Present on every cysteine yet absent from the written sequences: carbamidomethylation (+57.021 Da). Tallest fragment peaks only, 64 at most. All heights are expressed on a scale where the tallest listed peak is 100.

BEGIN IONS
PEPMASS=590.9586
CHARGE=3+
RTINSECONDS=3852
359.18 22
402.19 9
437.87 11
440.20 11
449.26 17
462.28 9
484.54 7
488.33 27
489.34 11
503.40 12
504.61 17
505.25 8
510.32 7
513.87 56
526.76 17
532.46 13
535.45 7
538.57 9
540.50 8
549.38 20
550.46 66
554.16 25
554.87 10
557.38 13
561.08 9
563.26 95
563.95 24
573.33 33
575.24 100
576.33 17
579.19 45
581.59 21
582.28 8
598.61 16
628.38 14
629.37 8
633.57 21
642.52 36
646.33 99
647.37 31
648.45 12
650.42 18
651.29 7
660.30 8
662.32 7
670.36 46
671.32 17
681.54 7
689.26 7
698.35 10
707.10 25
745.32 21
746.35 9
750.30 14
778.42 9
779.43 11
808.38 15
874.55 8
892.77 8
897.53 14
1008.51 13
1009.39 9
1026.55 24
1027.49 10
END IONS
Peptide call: ENSREPLAEVASESPR
Est. probability: 0.90
Error: -0.2 ppm; Share of listed intensity explained: 52%; Bonds covered: 7 of 15; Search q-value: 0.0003; Order not shown by the fragments: E1-A8, P15-R16
Fragment assignments: 359.18 is y3, 437.87 is y8^2+, 449.26 is b8^2+, 488.33 is y4, 489.34 is y4 iso1, 513.87 is b9^2+, 563.26 is b10^2+, 575.24 is y5, 576.33 is y5 iso1, 642.52 is b12^2+, 646.33 is y6, 647.37 is y6 iso1, 707.10 is b13^2+, 745.32 is y7, 746.35 is y7 iso1, 750.30 is b14^2+, 808.38 is b7-H2O, 874.55 is y8, 897.53 is b8, 1008.51 is b9-H2O, 1009.39 is b9-H2O iso1, 1026.55 is b9, 1027.49 is b9 iso1

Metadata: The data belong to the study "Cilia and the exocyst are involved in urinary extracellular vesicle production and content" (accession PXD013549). Organism(s): Canis lupus familiaris. Sample details: strain: MDCK; material: extracellular vesicles from conditioned medium; medium: MEM with 5% exosome-depleted FBS; extract: ultracentrifugation pellet, tryptic digest. Proteins were cut into peptides with trypsin. For these measurements the instrument was LTQ Orbitrap Elite. Fragment tolerance: 0.5 m/z.